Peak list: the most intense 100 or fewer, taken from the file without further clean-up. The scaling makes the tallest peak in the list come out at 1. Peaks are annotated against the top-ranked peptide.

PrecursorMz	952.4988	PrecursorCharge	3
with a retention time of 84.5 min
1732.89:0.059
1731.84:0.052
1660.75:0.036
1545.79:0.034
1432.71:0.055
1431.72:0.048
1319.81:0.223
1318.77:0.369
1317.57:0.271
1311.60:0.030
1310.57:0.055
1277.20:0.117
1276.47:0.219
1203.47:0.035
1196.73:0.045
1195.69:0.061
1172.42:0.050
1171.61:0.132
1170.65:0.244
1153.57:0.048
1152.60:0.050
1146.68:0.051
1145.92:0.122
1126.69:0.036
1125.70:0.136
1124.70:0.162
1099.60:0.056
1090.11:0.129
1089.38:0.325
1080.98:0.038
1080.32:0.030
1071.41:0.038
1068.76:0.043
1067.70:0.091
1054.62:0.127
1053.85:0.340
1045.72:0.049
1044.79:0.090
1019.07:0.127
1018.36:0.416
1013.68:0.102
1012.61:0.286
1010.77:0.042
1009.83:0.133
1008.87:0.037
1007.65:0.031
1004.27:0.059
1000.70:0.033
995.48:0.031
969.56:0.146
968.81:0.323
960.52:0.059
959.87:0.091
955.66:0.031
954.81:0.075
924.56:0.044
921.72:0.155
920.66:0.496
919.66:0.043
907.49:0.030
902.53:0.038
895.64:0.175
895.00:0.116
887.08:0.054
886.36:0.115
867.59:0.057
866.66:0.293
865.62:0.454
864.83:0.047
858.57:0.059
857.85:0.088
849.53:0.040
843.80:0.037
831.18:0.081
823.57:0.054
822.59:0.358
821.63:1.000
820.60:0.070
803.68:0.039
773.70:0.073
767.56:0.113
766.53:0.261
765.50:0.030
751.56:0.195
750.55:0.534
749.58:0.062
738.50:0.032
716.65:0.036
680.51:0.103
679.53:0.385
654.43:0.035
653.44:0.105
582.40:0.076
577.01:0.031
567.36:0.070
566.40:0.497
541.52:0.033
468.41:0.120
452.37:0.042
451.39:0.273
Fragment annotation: y1 451.39, y2 566.40, y3 679.53, y4 750.55, y5 821.63, y6 920.66, y7 1067.70, y8 1124.70, y9 1195.69, b1 468.41, b2 582.40, b3 653.44, b4 766.53, b5 865.62, b6 1012.61, b7 1099.60, b8 1170.65, b10 1431.72, b11 1545.79, b12 2+ 831.18, b13 1731.84, b14 2+ 895.00, b15 2+ 968.81, b16 2+ 1018.36, b17 2+ 1053.85, b18 2+ 1089.38, b19 2+ 1145.92, b4-NH3 749.58, b8-H2O 1152.60, b17-H2O 2+ 1044.79, a4 738.50, y1 isotope 452.37, y2 isotope 567.36, b3 isotope 654.43, y3 isotope 680.51, y4 isotope 751.56, b4 isotope 767.56, y5 isotope 822.59, y6 isotope 921.72, b6 isotope 1013.68, y7 isotope 1068.76, y8 isotope 1125.70, b8 isotope 1171.61, y9 isotope 1196.73, b13 isotope 1732.89
Leading candidate: (+304.21)-YNALVM(+15.99)SAFNNDAGFVAALDK(+304.21) - 0.99
PTMs: an iTRAQ 8-plex tag on the N-terminus, oxidation on M6 and an iTRAQ 8-plex tag on K21
Mass error: -1.4 ppm
Matched intensity: 67%
Backbone bonds with an ion: 19 of 20
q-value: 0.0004
From protein: Cullin-1 (Cul1, A0A8I5Y0H0)
Location: 377-397
Residues whose order the peaks leave open: F9-N10

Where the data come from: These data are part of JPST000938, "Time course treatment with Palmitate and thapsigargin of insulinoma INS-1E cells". The sample was taken from Rattus rattus. Protein cleavage by trypsin. Acquired on LTQ Orbitrap Velos with CID. Low-resolution MS/MS; allow 0.5 m/z on fragment masses.